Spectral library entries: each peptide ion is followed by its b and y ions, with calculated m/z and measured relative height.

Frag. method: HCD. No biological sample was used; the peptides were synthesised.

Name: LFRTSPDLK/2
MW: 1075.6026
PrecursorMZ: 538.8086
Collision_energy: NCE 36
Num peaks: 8
147.113 280 y1
260.197 280 y2
409.214 10 b7^2
417.261 30 b3
472.277 10 y4
605.341 60 b5
817.420 999 b7
930.504 60 b8

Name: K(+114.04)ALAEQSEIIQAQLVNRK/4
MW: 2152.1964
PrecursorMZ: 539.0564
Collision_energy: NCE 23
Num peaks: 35
147.113 10 y1
249.655 20 b4^2
314.182 170 b2
357.221 30 y9^3
378.206 150 b6^2
394.915 30 y10^3
414.756 40 y7^2
417.257 10 y3
421.722 60 b7^2
427.266 130 b3
466.940 50 y12^3
478.785 120 y8^2
486.243 50 b8^2
498.303 170 b4
509.626 50 y13^3
516.325 10 y4
535.327 529 y9^2
542.785 30 b9^2
552.641 10 y14^3
576.320 20 y15^3
591.870 699 y10^2
614.014 10 y16^3
627.346 310 b5
629.409 10 y5
656.391 460 y11^2
699.907 999 y12^2
755.405 270 b6
757.468 10 y6
763.936 160 y13^2
819.446 20 b14^2
842.437 40 b7
863.976 20 y15^2
956.564 20 y8
971.479 50 b8
1084.563 10 b9

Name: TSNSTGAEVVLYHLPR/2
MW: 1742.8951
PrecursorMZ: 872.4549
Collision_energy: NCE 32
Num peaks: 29
175.119 100 y1
189.087 110 b2
272.172 559 y2
303.130 110 b3
385.256 280 y3
390.162 100 b4
498.803 20 y8^2
522.315 400 y4
619.268 30 b7
627.354 80 y11^2
677.878 70 y12^2
685.378 579 y5
721.394 50 y13^2
748.311 40 b8
778.415 80 y14^2
798.462 609 y6
821.931 30 y15^2
847.379 30 b9
897.531 769 y7
946.448 40 b10
996.599 599 y8
1059.532 30 b11
1125.641 569 y9
1196.679 350 y10
1253.700 999 y11
1354.748 420 y12
1359.654 70 b13
1441.780 210 y13
1472.738 60 b14

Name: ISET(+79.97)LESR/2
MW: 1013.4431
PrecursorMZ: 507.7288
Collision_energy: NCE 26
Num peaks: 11
175.119 150 y1
201.123 350 b2
262.151 190 y2
330.166 50 b3
391.194 370 y3
451.187 200 y7^2
504.278 240 y4
685.292 70 y5
753.307 380 b6
814.334 210 y6
901.366 999 y7

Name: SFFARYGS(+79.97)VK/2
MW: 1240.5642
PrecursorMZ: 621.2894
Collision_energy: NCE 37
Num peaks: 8
147.113 999 y1
235.108 759 b2
246.181 150 y2
382.176 150 b3
453.213 30 b4
609.314 310 b5
772.378 70 b6
829.399 160 b7

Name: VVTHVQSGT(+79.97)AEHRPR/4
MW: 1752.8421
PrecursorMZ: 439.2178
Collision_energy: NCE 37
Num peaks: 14
175.119 260 y1
199.144 110 b2
272.172 420 y2
283.169 729 y4^2
347.691 70 y5^2
364.164 40 y9^3
383.209 250 y6^2
428.273 60 y3
437.251 110 b4
545.743 30 y9^2
552.265 999 y14^3
565.332 300 y4
694.374 40 y5
765.411 40 y6

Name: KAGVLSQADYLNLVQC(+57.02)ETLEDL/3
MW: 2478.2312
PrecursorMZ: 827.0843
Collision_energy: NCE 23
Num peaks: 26
132.102 411 y1
247.129 999 y2
356.229 59 b4
376.171 176 y3
469.313 118 b5
489.255 118 y4
517.269 59 b10^2
573.811 118 b11^2
590.303 118 y5
630.833 411 b12^2
687.375 646 b13^2
736.909 235 b14^2
755.441 118 b8
800.938 59 b15^2
870.468 118 b9
879.376 59 y7
880.954 118 b16^2
945.475 176 b17^2
995.999 353 b18^2
1007.435 176 y8
1033.531 176 b10
1052.541 176 b19^2
1117.062 235 b20^2
1146.615 235 b11
1174.576 353 b21^2
1260.658 118 b12

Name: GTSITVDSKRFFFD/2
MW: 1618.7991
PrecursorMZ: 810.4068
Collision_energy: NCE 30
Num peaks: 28
159.076 90 b2
246.108 130 b3
281.113 120 y2
359.193 100 b4
460.240 160 b5
473.743 40 y7^2
523.285 110 b10^2
531.256 50 y8^2
559.309 30 b6
580.790 90 y9^2
596.820 40 b11^2
631.314 480 y10^2
670.354 100 b12^2
674.336 30 b7
687.856 220 y11^2
731.372 480 y12^2
743.888 90 b13^2
781.896 60 y13^2
859.446 90 y6
946.478 470 y7
1045.564 80 b10
1061.505 729 y8
1160.573 519 y9
1192.632 30 b11
1261.621 999 y10
1339.700 30 b12
1374.705 70 y11
1461.737 50 y12